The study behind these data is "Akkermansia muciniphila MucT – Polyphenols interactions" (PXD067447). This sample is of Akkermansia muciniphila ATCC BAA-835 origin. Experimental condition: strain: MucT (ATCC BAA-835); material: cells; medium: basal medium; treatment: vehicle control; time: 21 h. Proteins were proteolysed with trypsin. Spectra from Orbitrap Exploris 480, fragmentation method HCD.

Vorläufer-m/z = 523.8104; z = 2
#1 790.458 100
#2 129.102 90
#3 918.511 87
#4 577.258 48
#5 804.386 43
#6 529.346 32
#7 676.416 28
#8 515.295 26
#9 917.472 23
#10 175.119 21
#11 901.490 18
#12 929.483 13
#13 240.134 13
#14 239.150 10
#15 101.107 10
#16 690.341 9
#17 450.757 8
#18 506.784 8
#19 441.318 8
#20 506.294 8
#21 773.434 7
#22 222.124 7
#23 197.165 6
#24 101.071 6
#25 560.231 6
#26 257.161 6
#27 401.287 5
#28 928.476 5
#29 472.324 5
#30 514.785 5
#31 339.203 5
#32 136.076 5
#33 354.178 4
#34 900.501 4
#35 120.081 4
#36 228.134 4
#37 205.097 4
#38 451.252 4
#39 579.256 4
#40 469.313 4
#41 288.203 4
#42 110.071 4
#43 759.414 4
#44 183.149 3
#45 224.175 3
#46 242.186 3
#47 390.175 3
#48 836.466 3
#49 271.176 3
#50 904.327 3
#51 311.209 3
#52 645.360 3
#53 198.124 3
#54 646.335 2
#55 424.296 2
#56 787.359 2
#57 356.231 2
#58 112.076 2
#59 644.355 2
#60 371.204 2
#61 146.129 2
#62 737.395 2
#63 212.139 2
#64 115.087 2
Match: KQNFGALLR
Chance of being right: 0.99
Modifications: none | Formula: C47H79N15O12 | Monoisotopic mass: 1045.6033 Da | Mass error: +2.8 ppm | Explained intensity: 53% | Backbone bonds with an ion: 8 of 8 | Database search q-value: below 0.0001 | Source protein: NAD kinase (nadK, B2UQM1) | Protein's organism: Akkermansia muciniphila | Observed mass: 1045.606 Da
Peak annotations:
#1 790.458 100 y7
#2 129.102 90 n/a
#3 918.511 87 y8
#4 577.258 48 n/a
#5 804.386 43 n/a
#6 529.346 32 y5
#7 676.416 28 y6
#8 515.295 26 p-NH3++
#9 917.472 23 n/a
#10 175.119 21 y1
#11 901.490 18 y8-NH3
#12 929.483 13 n/a
#13 240.134 13 b2-NH3
#14 239.150 10 b2-H2O
#15 101.107 10 a1
#16 690.341 9 n/a
#17 450.757 8 n/a
#18 506.784 8 n/a
#19 441.318 8 n/a
#20 506.294 8 n/a
#21 773.434 7 y7-NH3
#22 222.124 7 n/a
#23 197.165 6 n/a
#24 101.071 6 imm Q
#25 560.231 6 n/a
#26 257.161 6 b2
#27 401.287 5 y3
#28 928.476 5 n/a
#29 472.324 5 y4
#30 514.785 5 n/a
#31 339.203 5 n/a
#32 136.076 5 n/a
#33 354.178 4 b3-NH3
#34 900.501 4 n/a
#35 120.081 4 imm F
#36 228.134 4 n/a
#37 205.097 4 int FG
#38 451.252 4 y8-NH3++
#39 579.256 4 n/a
#40 469.313 4 n/a
#41 288.203 4 y2
#42 110.071 4 n/a
#43 759.414 4 b7
#44 183.149 3 n/a
#45 224.175 3 n/a
#46 242.186 3 n/a
#47 390.175 3 int QNF
#48 836.466 3 n/a
#49 271.176 3 y2-NH3
#50 904.327 3 n/a
#51 311.209 3 n/a
#52 645.360 3 n/a
#53 198.124 3 n/a
#54 646.335 2 b6
#55 424.296 2 n/a
#56 787.359 2 n/a
#57 356.231 2 n/a
#58 112.076 2 n/a
#59 644.355 2 n/a
#60 371.204 2 b3
#61 146.129 2 n/a
#62 737.395 2 n/a
#63 212.139 2 n/a
#64 115.087 2 n/a